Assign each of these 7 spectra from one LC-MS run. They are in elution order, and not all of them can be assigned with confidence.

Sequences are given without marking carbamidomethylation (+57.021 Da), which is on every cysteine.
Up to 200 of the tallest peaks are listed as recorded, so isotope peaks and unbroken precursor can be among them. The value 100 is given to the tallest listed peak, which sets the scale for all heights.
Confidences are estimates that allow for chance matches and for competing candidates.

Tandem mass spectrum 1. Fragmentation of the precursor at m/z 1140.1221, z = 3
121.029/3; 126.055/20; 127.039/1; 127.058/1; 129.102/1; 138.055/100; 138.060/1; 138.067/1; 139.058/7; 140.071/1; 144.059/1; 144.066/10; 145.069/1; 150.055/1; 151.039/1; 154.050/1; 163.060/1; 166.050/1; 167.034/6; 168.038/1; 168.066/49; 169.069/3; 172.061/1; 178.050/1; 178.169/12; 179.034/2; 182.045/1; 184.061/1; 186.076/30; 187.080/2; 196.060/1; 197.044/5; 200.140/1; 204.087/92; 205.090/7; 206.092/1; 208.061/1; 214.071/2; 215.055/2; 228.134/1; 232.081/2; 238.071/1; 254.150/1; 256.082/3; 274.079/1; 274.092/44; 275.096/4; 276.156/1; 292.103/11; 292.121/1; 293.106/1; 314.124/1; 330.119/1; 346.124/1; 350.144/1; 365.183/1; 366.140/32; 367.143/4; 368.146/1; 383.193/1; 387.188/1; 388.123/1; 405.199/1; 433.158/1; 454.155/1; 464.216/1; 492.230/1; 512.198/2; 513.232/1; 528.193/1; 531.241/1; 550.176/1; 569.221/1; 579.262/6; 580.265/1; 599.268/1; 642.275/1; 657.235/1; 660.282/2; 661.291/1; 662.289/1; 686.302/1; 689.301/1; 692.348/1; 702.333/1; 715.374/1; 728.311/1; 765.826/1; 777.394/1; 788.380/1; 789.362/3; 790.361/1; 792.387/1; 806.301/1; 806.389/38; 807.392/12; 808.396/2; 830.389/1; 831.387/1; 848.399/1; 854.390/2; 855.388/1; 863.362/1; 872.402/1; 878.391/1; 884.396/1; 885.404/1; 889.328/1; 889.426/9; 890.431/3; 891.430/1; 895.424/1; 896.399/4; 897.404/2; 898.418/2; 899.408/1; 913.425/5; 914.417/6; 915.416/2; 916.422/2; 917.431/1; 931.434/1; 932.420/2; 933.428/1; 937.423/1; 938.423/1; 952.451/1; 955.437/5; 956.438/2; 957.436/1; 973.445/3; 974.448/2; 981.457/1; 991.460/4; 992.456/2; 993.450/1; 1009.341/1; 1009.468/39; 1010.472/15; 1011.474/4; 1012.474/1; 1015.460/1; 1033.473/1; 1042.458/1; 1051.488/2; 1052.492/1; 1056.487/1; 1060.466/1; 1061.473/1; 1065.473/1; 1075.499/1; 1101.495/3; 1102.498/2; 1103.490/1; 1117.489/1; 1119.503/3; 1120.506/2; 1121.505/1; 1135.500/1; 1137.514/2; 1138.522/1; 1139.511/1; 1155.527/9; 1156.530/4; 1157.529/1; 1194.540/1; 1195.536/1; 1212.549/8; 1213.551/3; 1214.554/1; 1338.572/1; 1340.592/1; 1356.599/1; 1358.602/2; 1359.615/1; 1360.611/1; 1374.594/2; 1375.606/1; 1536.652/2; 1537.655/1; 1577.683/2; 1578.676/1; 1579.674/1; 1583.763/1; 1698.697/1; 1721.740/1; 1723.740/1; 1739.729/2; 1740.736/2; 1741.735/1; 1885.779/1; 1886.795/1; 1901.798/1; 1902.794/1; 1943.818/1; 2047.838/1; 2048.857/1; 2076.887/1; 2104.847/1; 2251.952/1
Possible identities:
#1 NISSEEK with an N-glycan of about 2612 Da, composition not settled (0.90)
Peak identities:
- y1-H2O, 129.10
- ox HexNAc fragment, 138.06
- ox HexNAc fragment+i, 139.06
- ox HexNAc fragment, 144.07
- ox HexNAc fragment+i, 145.07
- ox HexNAc-2H2O, 168.07
- ox HexNAc-2H2O+i, 169.07
- ox HexNAc-H2O, 186.08
- ox HexNAc-H2O+i, 187.08
- ox HexNAc, 204.09
- ox HexNAc+i, 205.09
- ox HexNAc+2i, 206.09
- b2, 228.13
- ox NeuAc-H2O, 274.09
- ox NeuAc-H2O+i, 275.10
- ox NeuAc, 292.10
- ox NeuAc+i, 293.11
- int. SEE, 346.12
- ox HexHexNAc, 366.14
- ox HexHexNAc+i, 367.14
- ox HexHexNAc+2i, 368.15
- y3-H2O, 387.19
- int. SSEE, 433.16
- y4, 492.23
- ox HexHexNAcFuc, 512.20
- y5, 579.26
- y5+i, 580.27
- ox HexHexNAcNeuAc, 657.24
- b6, 660.28
- b6+i, 661.29
- y6, 692.35
- Y0, 806.39
- Y0+i, 807.39
- Y0+2i, 808.40
- Y1, 1009.47
- Y1+i, 1010.47
- Y1+2i, 1011.47
- Y1+3i, 1012.47
- Y1+Fuc, 1155.53
- Y1+Fuc+i, 1156.53
- Y1+Fuc+2i, 1157.53
- Y2, 1212.55
- Y2+i, 1213.55
- Y2+2i, 1214.55
- Y2+Fuc, 1358.60
- Y2+Fuc+i, 1359.62
- Y2+Fuc+2i, 1360.61
- Y3, 1374.59
- Y3+i, 1375.61
- Y4, 1536.65
- Y4+i, 1537.66

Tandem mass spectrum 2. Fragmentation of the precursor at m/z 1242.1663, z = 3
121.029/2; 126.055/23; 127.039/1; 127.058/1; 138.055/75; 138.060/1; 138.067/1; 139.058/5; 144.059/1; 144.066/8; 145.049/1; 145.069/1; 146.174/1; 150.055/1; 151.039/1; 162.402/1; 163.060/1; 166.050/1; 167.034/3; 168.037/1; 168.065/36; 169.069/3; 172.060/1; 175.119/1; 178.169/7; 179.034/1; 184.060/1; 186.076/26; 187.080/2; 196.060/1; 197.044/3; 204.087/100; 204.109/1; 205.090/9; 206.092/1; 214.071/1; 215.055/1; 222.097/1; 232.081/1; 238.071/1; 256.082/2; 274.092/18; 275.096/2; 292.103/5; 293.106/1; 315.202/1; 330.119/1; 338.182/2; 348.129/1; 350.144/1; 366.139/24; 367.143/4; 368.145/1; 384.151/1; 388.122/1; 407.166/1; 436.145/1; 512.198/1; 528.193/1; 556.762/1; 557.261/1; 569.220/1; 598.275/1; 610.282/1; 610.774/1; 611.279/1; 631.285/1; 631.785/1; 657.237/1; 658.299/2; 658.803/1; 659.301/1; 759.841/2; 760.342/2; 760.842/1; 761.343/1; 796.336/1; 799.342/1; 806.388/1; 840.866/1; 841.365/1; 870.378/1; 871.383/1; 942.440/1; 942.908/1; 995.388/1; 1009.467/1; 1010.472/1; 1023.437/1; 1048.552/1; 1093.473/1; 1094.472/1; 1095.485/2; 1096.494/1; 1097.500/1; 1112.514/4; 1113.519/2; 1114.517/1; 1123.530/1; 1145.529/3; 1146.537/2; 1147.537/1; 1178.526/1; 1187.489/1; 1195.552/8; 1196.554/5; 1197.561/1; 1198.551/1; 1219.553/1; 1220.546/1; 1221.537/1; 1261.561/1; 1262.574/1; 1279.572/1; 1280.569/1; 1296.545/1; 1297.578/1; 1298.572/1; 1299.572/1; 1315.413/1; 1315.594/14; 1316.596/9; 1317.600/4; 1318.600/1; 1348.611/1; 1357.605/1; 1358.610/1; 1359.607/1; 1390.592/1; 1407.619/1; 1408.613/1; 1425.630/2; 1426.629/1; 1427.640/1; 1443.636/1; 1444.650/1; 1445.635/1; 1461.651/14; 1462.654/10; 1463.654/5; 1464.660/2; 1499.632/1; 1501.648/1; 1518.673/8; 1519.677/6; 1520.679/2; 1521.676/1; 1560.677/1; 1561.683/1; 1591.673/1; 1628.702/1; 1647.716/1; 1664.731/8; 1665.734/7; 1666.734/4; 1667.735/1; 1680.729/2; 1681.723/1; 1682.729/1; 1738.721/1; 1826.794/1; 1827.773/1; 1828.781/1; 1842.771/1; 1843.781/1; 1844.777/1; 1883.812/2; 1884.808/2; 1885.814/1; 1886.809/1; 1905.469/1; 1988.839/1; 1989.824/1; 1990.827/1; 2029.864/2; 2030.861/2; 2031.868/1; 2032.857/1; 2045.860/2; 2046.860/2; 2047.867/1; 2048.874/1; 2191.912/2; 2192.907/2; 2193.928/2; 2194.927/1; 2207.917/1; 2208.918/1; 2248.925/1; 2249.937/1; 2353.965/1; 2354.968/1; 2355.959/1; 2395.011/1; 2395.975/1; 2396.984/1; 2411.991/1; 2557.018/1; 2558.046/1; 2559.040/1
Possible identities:
#1 KNASNMEYR carrying about 2612 Da of N-glycan of unsettled composition (0.90)
Peak identities:
- ox HexNAc fragment, 138.06
- ox HexNAc fragment+i, 139.06
- ox HexNAc fragment, 144.07
- ox HexNAc fragment+i, 145.07
- ox HexNAc-2H2O, 168.07
- ox HexNAc-2H2O+i, 169.07
- ox HexNAc-H2O, 186.08
- ox HexNAc-H2O+i, 187.08
- ox HexNAc, 204.09
- ox HexNAc+i, 205.09
- ox HexNAc+2i, 206.09
- ox NeuAc-H2O, 274.09
- ox NeuAc-H2O+i, 275.10
- ox NeuAc, 292.10
- ox NeuAc+i, 293.11
- y2, 338.18
- ox HexHexNAc, 366.14
- ox HexHexNAc+i, 367.14
- ox HexHexNAc+2i, 368.15
- Y1^2, 658.30
- Y1^2+i, 658.80
- Y1^2+2i, 659.30
- Y2^2, 759.84
- Y2^2+i, 760.34
- Y2^2+2i, 760.84
- Y2^2+3i, 761.34
- y7, 870.38
- y7+i, 871.38
- Y0, 1112.51
- Y0+i, 1113.52
- Y0+2i, 1114.52
- Y1, 1315.59
- Y1+i, 1316.60
- Y1+2i, 1317.60
- Y1+3i, 1318.60
- Y1+Fuc, 1461.65
- Y1+Fuc+i, 1462.65
- Y1+Fuc+2i, 1463.65
- Y1+Fuc+3i, 1464.66
- Y2, 1518.67
- Y2+i, 1519.68
- Y2+2i, 1520.68
- Y2+3i, 1521.68
- Y2+Fuc, 1664.73
- Y2+Fuc+i, 1665.73
- Y2+Fuc+2i, 1666.73
- Y2+Fuc+3i, 1667.74
- Y3, 1680.73
- Y3+i, 1681.72
- Y3+2i, 1682.73

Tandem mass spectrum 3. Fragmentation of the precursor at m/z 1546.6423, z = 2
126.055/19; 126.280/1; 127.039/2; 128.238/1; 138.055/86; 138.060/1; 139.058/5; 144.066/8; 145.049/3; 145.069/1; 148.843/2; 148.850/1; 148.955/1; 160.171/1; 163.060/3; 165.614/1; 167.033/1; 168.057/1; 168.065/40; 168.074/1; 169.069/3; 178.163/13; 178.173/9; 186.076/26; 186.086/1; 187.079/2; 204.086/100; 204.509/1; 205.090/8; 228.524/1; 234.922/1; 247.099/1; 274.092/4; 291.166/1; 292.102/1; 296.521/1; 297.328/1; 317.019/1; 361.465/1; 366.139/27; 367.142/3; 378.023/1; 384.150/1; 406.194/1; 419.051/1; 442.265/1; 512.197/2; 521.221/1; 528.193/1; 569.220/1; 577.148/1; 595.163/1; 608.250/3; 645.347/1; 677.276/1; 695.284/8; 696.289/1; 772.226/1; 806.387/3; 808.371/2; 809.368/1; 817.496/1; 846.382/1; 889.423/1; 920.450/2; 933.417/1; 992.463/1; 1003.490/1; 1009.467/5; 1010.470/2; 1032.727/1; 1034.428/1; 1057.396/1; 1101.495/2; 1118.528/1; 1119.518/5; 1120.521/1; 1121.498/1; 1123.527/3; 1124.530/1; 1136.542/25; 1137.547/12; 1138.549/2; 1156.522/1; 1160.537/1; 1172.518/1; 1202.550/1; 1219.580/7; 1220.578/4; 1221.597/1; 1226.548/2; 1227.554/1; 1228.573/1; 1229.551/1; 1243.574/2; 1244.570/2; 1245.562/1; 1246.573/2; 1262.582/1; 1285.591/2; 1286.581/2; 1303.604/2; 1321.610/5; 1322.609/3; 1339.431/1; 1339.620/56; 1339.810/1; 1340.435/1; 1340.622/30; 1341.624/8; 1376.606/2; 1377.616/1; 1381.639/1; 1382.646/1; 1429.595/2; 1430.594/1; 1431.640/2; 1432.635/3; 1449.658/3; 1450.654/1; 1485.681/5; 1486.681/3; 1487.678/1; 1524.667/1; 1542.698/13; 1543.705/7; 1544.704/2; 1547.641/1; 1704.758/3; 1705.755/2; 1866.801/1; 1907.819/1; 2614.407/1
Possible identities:
#1 ITNISSDDSGK, glycosylated (about 1956 Da of glycan, composition uncertain) (0.90)
Peak identities:
- ox HexNAc fragment, 138.06
- ox HexNAc fragment+i, 139.06
- ox HexNAc fragment, 144.07
- ox HexNAc fragment+i, 145.07
- ox HexNAc-2H2O, 168.07
- ox HexNAc-2H2O+i, 169.07
- ox HexNAc-H2O, 186.08
- ox HexNAc-H2O+i, 187.08
- ox HexNAc, 204.09
- ox HexNAc+i, 205.09
- y3, 291.17
- ox HexHexNAc, 366.14
- ox HexHexNAc+i, 367.14
- y4, 406.19
- b4, 442.27
- ox HexHexNAcFuc, 512.20
- y6, 608.25
- y7-H2O, 677.28
- y7, 695.28
- y7+i, 696.29
- y8, 808.37
- y8+i, 809.37
- b8, 846.38
- b9, 933.42
- Y0, 1136.54
- Y0+i, 1137.55
- Y0+2i, 1138.55
- Y1, 1339.62
- Y1+i, 1340.62
- Y1+2i, 1341.62
- Y1+Fuc, 1485.68
- Y1+Fuc+i, 1486.68
- Y1+Fuc+2i, 1487.68
- Y2, 1542.70
- Y2+i, 1543.71
- Y2+2i, 1544.70
- Y3, 1704.76
- Y3+i, 1705.76
- Y4, 1866.80

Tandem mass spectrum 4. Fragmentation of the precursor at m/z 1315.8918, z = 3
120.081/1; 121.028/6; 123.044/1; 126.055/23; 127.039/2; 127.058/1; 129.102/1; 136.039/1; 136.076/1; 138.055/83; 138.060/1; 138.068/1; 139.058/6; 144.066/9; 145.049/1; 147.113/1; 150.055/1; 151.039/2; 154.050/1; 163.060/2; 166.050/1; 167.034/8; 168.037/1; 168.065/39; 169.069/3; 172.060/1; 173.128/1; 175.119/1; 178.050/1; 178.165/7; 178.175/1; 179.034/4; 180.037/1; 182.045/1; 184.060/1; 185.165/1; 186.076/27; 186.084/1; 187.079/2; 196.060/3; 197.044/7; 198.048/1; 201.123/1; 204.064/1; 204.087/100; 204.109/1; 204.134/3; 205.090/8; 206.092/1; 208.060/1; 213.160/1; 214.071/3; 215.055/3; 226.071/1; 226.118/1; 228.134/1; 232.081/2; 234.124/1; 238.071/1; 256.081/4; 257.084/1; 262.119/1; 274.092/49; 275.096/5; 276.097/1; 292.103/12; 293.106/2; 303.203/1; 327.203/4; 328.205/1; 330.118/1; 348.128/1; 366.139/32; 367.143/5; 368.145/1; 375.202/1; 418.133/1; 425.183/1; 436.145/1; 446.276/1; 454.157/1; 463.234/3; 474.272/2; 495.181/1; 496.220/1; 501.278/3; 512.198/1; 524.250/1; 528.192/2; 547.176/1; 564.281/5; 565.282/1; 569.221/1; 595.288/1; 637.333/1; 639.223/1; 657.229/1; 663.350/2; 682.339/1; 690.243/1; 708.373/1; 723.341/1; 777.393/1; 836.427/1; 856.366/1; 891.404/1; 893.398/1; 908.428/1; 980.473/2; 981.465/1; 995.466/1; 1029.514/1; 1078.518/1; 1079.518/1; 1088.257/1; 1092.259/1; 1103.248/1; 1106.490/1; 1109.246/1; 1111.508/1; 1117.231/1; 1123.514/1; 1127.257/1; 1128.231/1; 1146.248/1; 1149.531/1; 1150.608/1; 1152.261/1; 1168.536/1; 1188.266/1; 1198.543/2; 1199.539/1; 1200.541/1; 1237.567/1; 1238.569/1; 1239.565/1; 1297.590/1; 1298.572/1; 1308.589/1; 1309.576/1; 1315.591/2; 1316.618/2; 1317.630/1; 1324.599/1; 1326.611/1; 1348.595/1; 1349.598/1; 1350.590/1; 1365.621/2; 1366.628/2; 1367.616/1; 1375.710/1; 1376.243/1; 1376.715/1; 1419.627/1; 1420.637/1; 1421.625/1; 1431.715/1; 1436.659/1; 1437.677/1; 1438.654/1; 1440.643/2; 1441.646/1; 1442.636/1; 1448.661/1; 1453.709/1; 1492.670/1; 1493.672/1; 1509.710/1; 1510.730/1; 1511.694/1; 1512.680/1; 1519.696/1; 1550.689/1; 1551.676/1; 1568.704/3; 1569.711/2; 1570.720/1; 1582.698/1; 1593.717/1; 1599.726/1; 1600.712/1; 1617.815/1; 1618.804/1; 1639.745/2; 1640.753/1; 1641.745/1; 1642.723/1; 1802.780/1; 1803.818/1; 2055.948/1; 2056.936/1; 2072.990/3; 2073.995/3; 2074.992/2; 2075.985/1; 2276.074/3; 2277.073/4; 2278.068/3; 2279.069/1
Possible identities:
#1 VINFYAGANQSMNVTCVGK and an N-glycan of composition HexNAc3Hex6NeuAc1 (+1872.650 Da), position not fixed by the fragments (0.90)
Peak identities:
- y1-H2O, 129.10
- imm Y, 136.08
- ox HexNAc fragment, 138.06
- ox HexNAc fragment+i, 139.06
- ox HexNAc fragment, 144.07
- ox HexNAc-2H2O, 168.07
- ox HexNAc-2H2O+i, 169.07
- int. VT-CO, 173.13
- a2, 185.17
- ox HexNAc-H2O, 186.08
- ox HexNAc-H2O+i, 187.08
- int. VT, 201.12
- ox HexNAc, 204.09
- y2, 204.13
- ox HexNAc+i, 205.09
- ox HexNAc+2i, 206.09
- b2, 213.16
- int. IN, 228.13
- int. NF-CO, 234.12
- int. NF, 262.12
- ox NeuAc-H2O, 274.09
- ox NeuAc-H2O+i, 275.10
- ox NeuAc-H2O+2i, 276.10
- ox NeuAc, 292.10
- ox NeuAc+i, 293.11
- y3, 303.20
- b3, 327.20
- b3+i, 328.21
- ox HexHexNAc, 366.14
- ox HexHexNAc+i, 367.14
- ox HexHexNAc+2i, 368.15
- int. INF, 375.20
- int. NFY, 425.18
- a4, 446.28
- y4, 463.23
- b4, 474.27
- int. NFYA, 496.22
- ox Hex2HexNAc, 528.19
- y5, 564.28
- y5+i, 565.28
- ox HexHexNAcNeuAc, 657.23
- y6, 663.35
- b6, 708.37
- y7, 777.39
- y11, 1237.57
- y11+i, 1238.57
- y11+2i, 1239.57
- y13, 1365.62
- y13+i, 1366.63
- y14, 1436.66
- b14, 1509.71
- y15, 1599.73
- Y0, 2072.99
- Y0+i, 2074.00
- Y0+2i, 2074.99
- Y0+3i, 2075.99
- Y1, 2276.07
- Y1+i, 2277.07
- Y1+2i, 2278.07
- Y1+3i, 2279.07

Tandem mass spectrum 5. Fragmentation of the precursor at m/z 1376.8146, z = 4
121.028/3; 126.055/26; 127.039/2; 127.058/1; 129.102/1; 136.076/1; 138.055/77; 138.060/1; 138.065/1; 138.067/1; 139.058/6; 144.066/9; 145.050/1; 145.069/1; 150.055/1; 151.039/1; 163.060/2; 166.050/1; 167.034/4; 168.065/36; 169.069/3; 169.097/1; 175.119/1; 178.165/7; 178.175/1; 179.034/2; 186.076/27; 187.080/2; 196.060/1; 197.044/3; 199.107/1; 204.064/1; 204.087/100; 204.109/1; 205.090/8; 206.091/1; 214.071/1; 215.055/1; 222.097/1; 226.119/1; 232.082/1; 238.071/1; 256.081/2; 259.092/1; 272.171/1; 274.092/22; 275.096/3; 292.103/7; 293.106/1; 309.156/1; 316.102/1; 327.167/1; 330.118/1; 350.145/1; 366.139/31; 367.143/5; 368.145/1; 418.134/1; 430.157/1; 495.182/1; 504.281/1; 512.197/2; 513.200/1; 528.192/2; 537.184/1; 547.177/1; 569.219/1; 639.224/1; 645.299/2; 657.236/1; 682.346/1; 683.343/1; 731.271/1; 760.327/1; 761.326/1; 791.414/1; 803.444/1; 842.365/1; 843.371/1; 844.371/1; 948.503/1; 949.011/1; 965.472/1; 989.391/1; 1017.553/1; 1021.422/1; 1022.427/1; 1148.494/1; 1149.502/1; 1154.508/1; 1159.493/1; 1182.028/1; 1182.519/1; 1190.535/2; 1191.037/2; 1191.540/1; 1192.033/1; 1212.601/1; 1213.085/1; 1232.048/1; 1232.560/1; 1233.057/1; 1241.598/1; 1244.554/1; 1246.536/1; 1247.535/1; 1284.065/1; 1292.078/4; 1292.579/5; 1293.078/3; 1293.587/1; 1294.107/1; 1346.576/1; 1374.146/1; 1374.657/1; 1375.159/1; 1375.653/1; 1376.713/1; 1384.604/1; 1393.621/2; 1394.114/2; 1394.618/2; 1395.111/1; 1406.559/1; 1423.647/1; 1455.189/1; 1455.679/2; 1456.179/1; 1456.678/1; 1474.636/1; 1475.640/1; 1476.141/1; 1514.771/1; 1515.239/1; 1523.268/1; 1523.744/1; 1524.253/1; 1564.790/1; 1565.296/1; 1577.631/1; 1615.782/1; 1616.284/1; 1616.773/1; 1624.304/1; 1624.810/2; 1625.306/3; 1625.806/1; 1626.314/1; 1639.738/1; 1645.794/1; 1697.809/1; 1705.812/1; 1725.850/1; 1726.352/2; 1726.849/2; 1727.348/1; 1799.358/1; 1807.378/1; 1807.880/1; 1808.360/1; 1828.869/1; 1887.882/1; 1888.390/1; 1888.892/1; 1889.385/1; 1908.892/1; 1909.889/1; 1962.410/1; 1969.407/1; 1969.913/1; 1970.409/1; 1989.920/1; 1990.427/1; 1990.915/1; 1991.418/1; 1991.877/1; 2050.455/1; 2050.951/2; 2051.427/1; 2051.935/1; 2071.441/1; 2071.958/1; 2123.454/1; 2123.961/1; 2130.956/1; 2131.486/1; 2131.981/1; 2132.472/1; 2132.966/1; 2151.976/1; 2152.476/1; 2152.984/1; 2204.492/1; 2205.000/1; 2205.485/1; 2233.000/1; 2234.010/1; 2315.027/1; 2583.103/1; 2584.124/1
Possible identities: unknown

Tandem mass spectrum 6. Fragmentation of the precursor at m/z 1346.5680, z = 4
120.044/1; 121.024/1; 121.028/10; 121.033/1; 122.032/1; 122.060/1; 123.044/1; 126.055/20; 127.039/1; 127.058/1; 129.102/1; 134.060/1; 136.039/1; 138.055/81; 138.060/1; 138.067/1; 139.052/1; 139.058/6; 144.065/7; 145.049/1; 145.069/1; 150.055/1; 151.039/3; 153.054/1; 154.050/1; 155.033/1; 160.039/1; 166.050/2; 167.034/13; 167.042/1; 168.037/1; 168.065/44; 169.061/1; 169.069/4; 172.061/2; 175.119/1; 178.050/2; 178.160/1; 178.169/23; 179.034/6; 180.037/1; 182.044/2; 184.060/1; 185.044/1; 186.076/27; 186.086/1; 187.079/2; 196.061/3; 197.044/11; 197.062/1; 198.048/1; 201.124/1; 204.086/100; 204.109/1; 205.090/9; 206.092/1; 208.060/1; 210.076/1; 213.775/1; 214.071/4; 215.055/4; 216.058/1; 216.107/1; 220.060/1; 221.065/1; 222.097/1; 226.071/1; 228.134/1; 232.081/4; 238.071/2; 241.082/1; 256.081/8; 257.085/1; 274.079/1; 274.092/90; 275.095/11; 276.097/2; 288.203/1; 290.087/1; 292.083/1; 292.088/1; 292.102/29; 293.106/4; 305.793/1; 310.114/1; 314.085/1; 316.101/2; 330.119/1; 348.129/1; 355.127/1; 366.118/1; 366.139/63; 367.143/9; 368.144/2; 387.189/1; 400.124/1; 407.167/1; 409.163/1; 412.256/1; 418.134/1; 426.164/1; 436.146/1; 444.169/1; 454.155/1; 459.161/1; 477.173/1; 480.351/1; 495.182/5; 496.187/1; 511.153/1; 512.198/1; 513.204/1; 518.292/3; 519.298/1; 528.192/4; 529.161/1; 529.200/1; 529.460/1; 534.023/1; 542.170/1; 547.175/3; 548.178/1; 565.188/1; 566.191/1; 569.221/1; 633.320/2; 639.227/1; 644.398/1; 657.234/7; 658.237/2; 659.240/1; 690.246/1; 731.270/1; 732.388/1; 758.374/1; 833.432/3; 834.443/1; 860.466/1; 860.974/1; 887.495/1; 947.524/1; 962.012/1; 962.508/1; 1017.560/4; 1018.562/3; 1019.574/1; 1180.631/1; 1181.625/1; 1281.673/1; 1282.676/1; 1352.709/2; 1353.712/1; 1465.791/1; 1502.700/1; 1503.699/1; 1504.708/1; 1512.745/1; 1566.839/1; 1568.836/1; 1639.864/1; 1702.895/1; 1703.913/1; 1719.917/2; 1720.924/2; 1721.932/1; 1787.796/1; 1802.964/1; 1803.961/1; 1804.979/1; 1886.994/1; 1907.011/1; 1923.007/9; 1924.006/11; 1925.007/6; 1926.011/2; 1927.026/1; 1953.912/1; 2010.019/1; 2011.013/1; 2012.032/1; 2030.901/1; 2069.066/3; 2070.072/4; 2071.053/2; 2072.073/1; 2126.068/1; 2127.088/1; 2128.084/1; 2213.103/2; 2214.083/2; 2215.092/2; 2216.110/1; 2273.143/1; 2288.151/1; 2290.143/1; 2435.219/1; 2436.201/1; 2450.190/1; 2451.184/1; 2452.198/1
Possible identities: no reliable match

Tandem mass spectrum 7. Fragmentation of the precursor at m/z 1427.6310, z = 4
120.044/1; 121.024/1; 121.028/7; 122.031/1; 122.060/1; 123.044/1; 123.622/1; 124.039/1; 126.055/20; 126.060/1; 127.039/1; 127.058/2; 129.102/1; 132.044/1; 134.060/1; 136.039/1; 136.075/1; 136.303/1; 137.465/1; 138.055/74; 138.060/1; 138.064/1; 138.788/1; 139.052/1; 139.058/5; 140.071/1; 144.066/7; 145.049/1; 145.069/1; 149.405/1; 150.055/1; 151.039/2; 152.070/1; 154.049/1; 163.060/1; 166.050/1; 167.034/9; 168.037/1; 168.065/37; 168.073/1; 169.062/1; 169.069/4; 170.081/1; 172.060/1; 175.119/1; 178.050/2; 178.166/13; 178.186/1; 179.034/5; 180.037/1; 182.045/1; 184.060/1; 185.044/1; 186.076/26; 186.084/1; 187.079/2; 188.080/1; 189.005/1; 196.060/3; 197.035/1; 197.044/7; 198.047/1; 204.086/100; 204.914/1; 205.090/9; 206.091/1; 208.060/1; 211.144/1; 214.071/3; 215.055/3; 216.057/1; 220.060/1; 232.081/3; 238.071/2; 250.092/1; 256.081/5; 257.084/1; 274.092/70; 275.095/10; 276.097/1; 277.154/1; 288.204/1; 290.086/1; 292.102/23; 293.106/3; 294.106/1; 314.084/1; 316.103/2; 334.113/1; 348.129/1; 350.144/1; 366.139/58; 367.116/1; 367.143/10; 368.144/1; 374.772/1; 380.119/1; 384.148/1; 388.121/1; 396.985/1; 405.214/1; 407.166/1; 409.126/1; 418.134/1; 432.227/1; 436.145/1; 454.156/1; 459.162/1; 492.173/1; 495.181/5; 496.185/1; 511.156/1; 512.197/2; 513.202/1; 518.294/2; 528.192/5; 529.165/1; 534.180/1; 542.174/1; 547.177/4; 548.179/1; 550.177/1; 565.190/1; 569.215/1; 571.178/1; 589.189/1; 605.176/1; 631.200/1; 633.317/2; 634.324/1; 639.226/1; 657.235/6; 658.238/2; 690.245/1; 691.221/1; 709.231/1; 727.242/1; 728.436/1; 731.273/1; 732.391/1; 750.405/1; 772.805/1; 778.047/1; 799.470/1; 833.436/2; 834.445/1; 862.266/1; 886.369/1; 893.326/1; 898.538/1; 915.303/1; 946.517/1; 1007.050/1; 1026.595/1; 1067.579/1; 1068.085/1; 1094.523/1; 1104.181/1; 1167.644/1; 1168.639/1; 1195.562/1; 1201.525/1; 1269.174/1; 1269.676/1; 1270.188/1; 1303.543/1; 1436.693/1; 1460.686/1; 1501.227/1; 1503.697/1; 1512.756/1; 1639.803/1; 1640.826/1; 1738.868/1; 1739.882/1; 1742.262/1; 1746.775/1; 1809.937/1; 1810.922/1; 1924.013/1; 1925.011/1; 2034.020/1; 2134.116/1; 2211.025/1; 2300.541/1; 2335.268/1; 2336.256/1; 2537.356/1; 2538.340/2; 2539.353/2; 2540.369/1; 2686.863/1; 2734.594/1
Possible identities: unassigned

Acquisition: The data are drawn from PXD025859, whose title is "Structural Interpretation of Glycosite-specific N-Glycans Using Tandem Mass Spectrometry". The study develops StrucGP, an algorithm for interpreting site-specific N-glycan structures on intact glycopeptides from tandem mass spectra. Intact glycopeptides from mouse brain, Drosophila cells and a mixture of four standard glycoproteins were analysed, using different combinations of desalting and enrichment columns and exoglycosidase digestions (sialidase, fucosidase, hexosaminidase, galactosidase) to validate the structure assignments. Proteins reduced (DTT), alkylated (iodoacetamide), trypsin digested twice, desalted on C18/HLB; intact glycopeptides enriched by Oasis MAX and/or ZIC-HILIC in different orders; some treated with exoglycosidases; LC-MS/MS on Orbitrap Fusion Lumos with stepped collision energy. Sample conditions: organism: Mus musculus; material: brain; treatment: untreated; extract: C18 desalting, MAX then HILIC glycopeptide enrichment. Digest: trypsin. Fragmentation by HCD; spectra measured on Orbitrap Fusion Lumos.